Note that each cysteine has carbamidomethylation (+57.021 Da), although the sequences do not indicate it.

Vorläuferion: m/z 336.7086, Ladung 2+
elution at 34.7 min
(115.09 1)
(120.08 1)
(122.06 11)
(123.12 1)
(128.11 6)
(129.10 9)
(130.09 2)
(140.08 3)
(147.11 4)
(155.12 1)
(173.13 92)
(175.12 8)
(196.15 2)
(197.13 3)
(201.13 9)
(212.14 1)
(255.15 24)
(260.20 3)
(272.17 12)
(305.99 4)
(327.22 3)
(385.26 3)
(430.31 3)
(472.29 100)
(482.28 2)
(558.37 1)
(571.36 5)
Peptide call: TVSLPR
Conf.: confident
Alternatives: -
Chemical formula: C29H53N9O9
Precursor error: +8.9 ppm
Matched intensity: 81%
Bonds covered: 5 of 5
Ions assigned:
175.12: y1
272.17: y2
385.26: y3
472.29: y4
571.36: y5
201.13: b2
255.15: y2-17
173.13: a2

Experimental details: Origin (species): Homo sapiens. Fragmented by HCD.